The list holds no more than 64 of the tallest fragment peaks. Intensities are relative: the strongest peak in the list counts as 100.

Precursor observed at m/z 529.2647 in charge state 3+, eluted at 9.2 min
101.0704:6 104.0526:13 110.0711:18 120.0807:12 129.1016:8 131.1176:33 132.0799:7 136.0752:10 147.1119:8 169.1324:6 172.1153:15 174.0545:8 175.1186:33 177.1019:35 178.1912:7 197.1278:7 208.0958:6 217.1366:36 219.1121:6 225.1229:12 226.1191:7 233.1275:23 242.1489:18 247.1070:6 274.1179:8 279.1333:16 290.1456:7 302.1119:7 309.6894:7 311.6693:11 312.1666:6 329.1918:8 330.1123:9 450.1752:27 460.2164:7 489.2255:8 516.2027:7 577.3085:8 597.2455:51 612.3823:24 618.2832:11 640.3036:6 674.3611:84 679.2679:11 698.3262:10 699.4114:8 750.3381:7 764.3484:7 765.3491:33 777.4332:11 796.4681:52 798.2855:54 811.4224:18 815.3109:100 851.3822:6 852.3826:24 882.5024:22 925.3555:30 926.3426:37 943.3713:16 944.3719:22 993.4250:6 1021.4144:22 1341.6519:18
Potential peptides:
* MLSNESLHPPAFSR 0.90
Modified residues: none | Mass error: +0.3 ppm | Explained intensity: 21%
Fragment matches:
104.0526  immonium M
110.0711  immonium H
120.0807  immonium F
175.1186  y1
217.1366  a2
577.3085  y5
674.3611  y6
811.4224  y7
1341.6519  y12

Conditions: Digested with trypsin. The measurements were made on Orbitrap Fusion Lumos.